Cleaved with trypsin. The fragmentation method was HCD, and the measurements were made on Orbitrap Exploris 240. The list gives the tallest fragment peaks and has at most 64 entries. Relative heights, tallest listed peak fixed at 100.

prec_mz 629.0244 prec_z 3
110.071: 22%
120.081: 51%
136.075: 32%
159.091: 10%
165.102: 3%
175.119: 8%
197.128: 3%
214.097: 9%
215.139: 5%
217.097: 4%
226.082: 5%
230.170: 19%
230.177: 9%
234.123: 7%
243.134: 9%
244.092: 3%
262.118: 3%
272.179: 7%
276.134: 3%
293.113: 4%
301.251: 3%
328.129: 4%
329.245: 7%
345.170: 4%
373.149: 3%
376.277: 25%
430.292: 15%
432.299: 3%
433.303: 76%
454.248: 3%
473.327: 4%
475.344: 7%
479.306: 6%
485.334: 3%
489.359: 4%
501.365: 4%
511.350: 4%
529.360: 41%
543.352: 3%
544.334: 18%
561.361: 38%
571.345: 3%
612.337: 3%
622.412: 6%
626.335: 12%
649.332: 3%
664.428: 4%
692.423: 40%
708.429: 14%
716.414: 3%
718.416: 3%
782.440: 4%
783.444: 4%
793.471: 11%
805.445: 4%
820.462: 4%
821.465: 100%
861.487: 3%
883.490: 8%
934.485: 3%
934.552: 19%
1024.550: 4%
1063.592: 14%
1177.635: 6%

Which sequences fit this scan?
1. [TMT6plex]-VTVYELENFQGK[TMT6plex] - 0.90

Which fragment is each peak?
376.277: y1, 433.303: y2, 561.361: y3, 708.429: y4, 329.245: b1, 430.292: b2, 529.360: b3, 692.423: b4, 821.465: b5, 934.552: b6, 1063.592: b7, 1177.635: b8, 543.352: y3-H2O, 544.334: y3-NH3, 805.445: y5-NH3, 934.485: y6-NH3, 511.350: b3-H2O, 301.251: a1, 501.365: a3, 664.428: a4, 793.471: a5, 215.139: internal EL-CO, 226.082: internal EN-H2O, 234.123: internal NF-CO, 243.134: internal EL, 244.092: internal EN, 262.118: internal NF, 276.134: internal FQ, 293.113: internal YE, 120.081: immonium F, 136.075: immonium Y, 230.170: cleaved tag

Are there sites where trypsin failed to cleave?
Zero.

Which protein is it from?
Beta-crystallin B3 (Crybb3, Q9JJU9), residues 26 to 37.

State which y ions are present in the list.
y1, y2, y3 and y4.